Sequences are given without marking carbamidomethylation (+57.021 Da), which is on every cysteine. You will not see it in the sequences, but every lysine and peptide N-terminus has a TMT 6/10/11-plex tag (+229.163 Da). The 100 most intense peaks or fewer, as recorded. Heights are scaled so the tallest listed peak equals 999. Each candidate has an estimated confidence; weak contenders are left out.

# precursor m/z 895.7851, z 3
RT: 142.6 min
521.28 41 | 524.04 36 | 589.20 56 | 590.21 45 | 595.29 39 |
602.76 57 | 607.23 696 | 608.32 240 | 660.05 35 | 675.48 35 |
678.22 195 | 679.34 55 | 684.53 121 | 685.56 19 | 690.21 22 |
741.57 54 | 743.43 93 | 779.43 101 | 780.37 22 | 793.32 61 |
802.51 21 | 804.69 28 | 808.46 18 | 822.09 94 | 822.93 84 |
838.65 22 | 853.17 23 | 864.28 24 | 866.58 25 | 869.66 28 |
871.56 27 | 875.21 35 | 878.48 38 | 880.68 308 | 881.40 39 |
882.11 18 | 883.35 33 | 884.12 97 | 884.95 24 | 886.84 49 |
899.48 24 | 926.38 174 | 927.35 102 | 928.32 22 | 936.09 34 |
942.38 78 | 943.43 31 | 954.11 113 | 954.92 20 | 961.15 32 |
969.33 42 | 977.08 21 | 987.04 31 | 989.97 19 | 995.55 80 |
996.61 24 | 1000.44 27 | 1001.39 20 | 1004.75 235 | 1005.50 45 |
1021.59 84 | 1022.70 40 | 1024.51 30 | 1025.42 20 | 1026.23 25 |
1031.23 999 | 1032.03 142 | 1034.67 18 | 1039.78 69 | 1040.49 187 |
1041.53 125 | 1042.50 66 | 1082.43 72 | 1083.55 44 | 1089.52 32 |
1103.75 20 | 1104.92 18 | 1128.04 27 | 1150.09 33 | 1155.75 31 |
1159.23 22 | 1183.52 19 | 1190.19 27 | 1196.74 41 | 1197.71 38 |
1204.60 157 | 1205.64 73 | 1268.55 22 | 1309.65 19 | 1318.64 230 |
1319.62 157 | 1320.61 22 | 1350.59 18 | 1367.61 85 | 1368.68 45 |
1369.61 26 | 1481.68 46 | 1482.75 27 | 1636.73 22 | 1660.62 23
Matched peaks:
y5-H2O: 589.20
y5: 607.23
y5 iso1: 608.32
y6: 678.22
y6 iso1: 679.34
y13^2+: 684.53
y7: 779.43
y7 iso1: 780.37
b14-H2O^2+: 822.09
b15^2+: 880.68
y8: 926.38
y8 iso1: 927.35
b7: 942.38
b7 iso1: 943.43
b16^2+: 954.11
b17^2+: 1004.75
b8-NH3: 1024.51
b18-H2O^2+: 1031.23
b18^2+: 1040.49
y10: 1082.43
y10 iso1: 1083.55
y11: 1183.52
b9: 1204.60
b9 iso1: 1205.64
b10: 1318.64
b10 iso1: 1319.62
y13: 1367.61
y13 iso1: 1368.68
y14: 1481.68
y14 iso1: 1482.75
Suggested sequence: VLVNDGDVYNPSTGVFTAPYDGR
ID confidence: 0.99
Modifications: only the fixed ones
Elemental formula: C117[13C]4H182N29[15N]O39
Theoretical neutral mass: 2684.3285 Da
Precursor error: +1.8 ppm
Explained intensity: 64%
Protein: EMILIN-2 (EMILIN2, Q9BXX0)
Position in protein: 929-951
Measured neutral mass: 2684.333 Da
Order taken from the database: V1-D7, V8-Y9, P11-S12, G14-V15, P19-R23

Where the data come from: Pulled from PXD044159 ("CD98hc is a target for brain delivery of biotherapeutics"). Source species: Homo sapiens. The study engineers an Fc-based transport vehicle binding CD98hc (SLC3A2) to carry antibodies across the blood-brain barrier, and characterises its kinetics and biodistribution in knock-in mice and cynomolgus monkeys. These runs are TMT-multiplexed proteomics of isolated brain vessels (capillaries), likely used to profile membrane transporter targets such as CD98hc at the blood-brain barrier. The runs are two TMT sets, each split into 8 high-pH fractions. Protease for the digest: trypsin. Run on Orbitrap Fusion, fragmented with CID. Expect fragment mass errors of up to 0.5 m/z.